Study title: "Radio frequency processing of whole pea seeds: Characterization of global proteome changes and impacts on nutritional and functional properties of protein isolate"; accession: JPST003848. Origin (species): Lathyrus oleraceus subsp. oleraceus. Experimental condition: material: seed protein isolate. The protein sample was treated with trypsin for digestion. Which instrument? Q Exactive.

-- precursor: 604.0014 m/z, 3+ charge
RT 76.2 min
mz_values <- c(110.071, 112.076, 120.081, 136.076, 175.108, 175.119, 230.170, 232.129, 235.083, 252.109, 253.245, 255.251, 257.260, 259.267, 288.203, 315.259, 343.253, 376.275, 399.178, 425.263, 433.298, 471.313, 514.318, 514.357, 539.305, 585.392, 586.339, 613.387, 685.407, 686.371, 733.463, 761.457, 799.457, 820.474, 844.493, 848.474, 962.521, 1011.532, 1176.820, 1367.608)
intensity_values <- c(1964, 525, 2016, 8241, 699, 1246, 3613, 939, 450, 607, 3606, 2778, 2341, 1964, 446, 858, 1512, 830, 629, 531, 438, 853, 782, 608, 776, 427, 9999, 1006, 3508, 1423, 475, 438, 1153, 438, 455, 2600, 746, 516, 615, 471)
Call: [TMT6plex]-IQDVYYLFNHLR (99%)
Modified residues: a TMT 6/10/11-plex tag on the N-terminus
Molecular formula: C83[13C]4H129N20[15N]O21
Calculated mass: 1808.9776 Da
Precursor mass error: +2.6 ppm
Explained intensity: 69%
Backbone bonds with an ion: 11 of 11
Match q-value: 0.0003
From protein: Transmembrane 9 superfamily member (KIW84_041160, A0A9D4X7D0)
Peak assignments: [(175.119, "y1"), (288.203, "y2"), (425.263, "y3"), (539.305, "y4"), (686.371, "y5"), (799.457, "y6"), (962.521, "y7"), (343.253, "b1"), (471.313, "b2"), (586.339, "b3"), (685.407, "b4"), (848.474, "b5"), (1011.532, "b6"), (315.259, "a1"), (820.474, "a5"), (252.109, "internal NH"), (399.178, "internal FNH"), (110.071, "immonium H"), (120.081, "immonium F"), (136.076, "immonium Y"), (230.170, "intact tag")]